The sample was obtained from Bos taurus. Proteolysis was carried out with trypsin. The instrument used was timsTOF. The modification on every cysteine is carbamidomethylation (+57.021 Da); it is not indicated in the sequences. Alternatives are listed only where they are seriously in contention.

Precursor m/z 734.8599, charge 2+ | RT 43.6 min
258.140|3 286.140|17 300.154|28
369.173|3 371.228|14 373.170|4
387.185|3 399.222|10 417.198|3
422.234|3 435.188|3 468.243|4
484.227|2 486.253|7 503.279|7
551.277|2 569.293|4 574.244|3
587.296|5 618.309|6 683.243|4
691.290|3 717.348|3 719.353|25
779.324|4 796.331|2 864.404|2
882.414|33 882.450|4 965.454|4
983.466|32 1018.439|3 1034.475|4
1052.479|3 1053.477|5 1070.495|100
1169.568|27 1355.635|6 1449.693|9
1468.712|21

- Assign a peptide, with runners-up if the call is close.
  1. LGEVSTYTDDLQK	0.99

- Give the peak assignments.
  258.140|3[unknown] 286.140|17[int(GEV)] 300.154|28[b3]
369.173|3[unknown] 371.228|14[y3-17] 373.170|4[int(GEVS)]
387.185|3[unknown] 399.222|10[b4] 417.198|3[int(EVST)]
422.234|3[unknown] 435.188|3[unknown] 468.243|4[b5-18]
484.227|2[unknown] 486.253|7[b5] 503.279|7[y4]
551.277|2[unknown] 569.293|4[b6-18] 574.244|3[unknown]
587.296|5[b6] 618.309|6[y5] 683.243|4[unknown]
691.290|3[unknown] 717.348|3[unknown] 719.353|25[y6]
779.324|4[unknown] 796.331|2[unknown] 864.404|2[y7-18]
882.414|33[y7] 882.450|4[unknown] 965.454|4[y8-18]
983.466|32[y8] 1018.439|3[unknown] 1034.475|4[unknown]
1052.479|3[y9-18] 1053.477|5[y9-17] 1070.495|100[y9]
1169.568|27[y10] 1355.635|6[y12] 1449.693|9[unknown]
1468.712|21[prec]

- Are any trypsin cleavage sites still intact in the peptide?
  No missed cleavages.